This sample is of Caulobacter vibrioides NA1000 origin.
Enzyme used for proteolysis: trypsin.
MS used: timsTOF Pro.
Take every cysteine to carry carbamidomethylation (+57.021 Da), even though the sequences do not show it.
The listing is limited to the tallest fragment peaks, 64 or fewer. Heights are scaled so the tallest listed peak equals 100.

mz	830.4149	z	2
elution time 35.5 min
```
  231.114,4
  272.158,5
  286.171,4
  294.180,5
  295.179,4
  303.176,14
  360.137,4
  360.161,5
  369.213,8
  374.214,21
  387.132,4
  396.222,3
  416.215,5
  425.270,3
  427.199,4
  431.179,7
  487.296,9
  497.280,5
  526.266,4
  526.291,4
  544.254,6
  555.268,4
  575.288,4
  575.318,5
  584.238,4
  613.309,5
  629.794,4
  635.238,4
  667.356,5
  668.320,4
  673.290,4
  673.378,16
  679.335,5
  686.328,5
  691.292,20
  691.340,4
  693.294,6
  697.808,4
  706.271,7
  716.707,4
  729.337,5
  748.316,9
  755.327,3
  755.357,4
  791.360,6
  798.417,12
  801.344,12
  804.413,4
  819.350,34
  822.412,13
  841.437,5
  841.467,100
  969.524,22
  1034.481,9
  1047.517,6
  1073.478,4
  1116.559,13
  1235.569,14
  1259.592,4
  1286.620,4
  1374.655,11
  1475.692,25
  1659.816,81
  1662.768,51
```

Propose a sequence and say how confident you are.
AITEEM[+15.9949]GAPAWLAQR (99%)

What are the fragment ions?
b3+ 286.17
y2+ 303.18
internal TEE 360.14
y3+ 374.21
y4+ 487.30
b5+ 544.25
internal PAWLAQ 667.36
b6-H2O+ 673.29
y5+ 673.38
b6+ 691.29
y13-H2O++ 729.34
b7+ 748.32
b8-CH4SO+ 755.36
a8+ 791.36
b8-H2O+ 801.34
b8+ 819.35
y7+ 841.47
y9+ 969.52
y10+ 1116.56
b12+ 1286.62
y12+ 1374.66
y13+ 1475.69
p+ 1659.82

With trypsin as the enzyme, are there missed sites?
No, none.

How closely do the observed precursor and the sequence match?
m/z calculated: 830.4116. Resulting error: +4.0 ppm.

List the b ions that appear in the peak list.
b3, b5, b6, b7, b8 and b12.